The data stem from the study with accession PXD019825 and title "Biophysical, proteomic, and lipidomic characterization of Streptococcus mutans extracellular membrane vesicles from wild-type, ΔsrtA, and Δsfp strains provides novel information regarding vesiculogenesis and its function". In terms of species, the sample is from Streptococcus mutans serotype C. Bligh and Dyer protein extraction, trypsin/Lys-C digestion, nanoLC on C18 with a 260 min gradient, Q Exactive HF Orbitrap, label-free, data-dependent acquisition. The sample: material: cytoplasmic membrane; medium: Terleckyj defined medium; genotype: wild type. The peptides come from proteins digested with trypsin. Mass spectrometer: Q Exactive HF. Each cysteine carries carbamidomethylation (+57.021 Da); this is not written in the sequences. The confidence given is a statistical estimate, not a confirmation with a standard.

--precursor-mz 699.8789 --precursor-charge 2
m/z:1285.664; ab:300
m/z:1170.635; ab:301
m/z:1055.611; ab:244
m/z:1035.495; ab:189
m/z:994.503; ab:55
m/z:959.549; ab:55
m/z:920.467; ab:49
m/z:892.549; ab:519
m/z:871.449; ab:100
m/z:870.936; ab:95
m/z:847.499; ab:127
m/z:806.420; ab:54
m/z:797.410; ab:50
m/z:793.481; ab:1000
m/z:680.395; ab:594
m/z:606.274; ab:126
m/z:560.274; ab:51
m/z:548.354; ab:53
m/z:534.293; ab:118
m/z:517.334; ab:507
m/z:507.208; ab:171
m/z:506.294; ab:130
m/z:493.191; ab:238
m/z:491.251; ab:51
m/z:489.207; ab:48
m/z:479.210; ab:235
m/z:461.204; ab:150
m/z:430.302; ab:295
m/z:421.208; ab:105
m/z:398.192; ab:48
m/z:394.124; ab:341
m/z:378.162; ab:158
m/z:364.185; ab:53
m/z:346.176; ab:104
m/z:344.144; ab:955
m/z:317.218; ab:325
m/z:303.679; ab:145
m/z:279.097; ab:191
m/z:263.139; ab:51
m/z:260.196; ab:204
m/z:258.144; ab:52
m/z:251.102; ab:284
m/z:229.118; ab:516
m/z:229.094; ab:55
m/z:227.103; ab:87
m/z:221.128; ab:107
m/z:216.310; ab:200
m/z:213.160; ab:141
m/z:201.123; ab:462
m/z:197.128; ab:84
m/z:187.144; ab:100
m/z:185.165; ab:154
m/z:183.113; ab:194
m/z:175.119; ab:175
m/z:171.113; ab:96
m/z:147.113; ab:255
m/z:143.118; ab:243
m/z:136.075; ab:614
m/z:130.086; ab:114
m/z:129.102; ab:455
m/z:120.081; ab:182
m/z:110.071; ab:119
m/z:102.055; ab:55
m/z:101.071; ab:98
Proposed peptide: IDDYVLYSLGIK
Confidence: very high, 99%
Formula: C66H103N13O20
Share of listed intensity explained: 77%
Backbone bonds with an ion: 11 of 11
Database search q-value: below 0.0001
Observed mass: 1397.743 Da
Residues the ladder does not order: none
Peak assignments: 129.102 y(1)-H2O, 130.086 y(1)-NH3, 136.075 Y immonium, 143.118 internal LG-CO, 147.113 y(1), 171.113 internal LG, 185.165 internal VL-CO, 201.123 a(2), 213.160 internal VL, 229.118 b(2), 251.102 internal YS, 258.144 internal SLG, 260.196 y(2), 263.139 internal YV, 279.097 internal DY, 317.218 y(3), 344.144 b(3), 346.176 internal LYS-H2O, 364.185 internal LYS, 394.124 internal DDY, 421.208 internal YSLG, 430.302 y(4), 479.210 a(4), 491.251 internal DYVL, 493.191 internal DDYV, 507.208 b(4), 517.334 y(5), 606.274 b(5), 680.395 y(6), 793.481 y(7), 892.549 y(8), 1055.611 y(9), 1170.635 y(10), 1285.664 y(11)